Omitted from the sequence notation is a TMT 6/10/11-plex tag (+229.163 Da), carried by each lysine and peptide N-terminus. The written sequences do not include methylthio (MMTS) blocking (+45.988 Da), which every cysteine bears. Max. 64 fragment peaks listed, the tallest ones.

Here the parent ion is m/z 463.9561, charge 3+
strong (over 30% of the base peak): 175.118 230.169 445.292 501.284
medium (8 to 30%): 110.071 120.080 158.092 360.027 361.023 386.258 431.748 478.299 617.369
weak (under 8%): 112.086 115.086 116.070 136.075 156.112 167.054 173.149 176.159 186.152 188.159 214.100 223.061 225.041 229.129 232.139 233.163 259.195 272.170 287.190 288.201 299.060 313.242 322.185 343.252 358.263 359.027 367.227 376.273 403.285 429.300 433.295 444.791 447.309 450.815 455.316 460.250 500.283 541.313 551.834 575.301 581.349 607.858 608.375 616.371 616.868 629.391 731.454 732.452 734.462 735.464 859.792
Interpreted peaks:
112.086,R-NH3 immonium
120.080,F immonium
158.092,y(1)-NH3
175.118,y(1)
230.169,cleaved tag
259.195,a(1)
287.190,b(1)
288.201,y(2)
358.263,a(2)
386.258,b(2)
445.292,y(5)²⁺
455.316,int(PK)
478.299,b(5)²⁺
501.284,b(3)
551.834,b(6)²⁺
608.375,b(7)²⁺
Proposed sequence: GVDPKFLR (secure)
Modified residues: only the fixed ones | Elemental formula: C59[13C]8H110N14[15N]2O15 | Calculated mass: 1388.8546 Da | Explained intensity: 64% | Order taken from the database: P4-K5

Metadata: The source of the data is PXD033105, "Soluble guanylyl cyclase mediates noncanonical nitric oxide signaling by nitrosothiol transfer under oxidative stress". The study's record names Mus musculus and Rattus norvegicus. Digested with trypsin. The mass spectrometer was Q Exactive HF.